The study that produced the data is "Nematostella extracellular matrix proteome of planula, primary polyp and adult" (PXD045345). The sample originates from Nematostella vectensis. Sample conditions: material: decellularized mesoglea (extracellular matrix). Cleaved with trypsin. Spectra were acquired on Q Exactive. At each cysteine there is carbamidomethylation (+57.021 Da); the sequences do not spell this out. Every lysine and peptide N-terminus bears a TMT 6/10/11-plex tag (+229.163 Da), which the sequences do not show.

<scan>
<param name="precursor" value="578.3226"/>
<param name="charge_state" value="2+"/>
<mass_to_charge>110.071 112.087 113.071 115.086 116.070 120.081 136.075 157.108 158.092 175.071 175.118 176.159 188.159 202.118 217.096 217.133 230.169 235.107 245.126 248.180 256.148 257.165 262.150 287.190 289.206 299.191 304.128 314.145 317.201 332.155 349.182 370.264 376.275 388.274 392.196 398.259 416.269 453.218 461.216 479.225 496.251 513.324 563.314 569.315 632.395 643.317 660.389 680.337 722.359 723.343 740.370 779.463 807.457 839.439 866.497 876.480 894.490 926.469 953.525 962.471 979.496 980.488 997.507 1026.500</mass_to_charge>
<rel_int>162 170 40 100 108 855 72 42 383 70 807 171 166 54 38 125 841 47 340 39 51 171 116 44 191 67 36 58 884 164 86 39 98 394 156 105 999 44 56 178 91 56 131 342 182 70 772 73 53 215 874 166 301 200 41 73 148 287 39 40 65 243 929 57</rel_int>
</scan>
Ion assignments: 175.118 y(1), 262.150 y(2), 349.182 y(3), 496.251 y(4), 643.317 y(5), 740.370 y(6), 839.439 y(7), 317.201 b(1), 416.269 b(2), 513.324 b(3), 660.389 b(4), 807.457 b(5), 894.490 b(6), 157.108 y(1)-H2O, 158.092 y(1)-NH3, 245.126 y(2)-NH3, 332.155 y(3)-NH3, 479.225 y(4)-NH3, 722.359 y(6)-H2O, 723.343 y(6)-NH3, 398.259 b(2)-H2O, 876.480 b(6)-H2O, 289.206 a(1), 388.274 a(2), 632.395 a(4), 779.463 a(5), 866.497 a(6), 569.315 p-H2O 2+, 175.071 int SS, 217.096 int FS-H2O, 235.107 int FS, 392.196 int PFF, 112.087 immonium R-NH3, 120.081 immonium F, 230.169 intact tag
Best hit: SVPFFSSR, 0.99
Molecular formula: C51[13C]4H83N12[15N]O14; Monoisotopic mass: 1154.6287 Da; Precursor error: +1.7 ppm; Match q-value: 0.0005; Precursor neutral mass: 1154.631 Da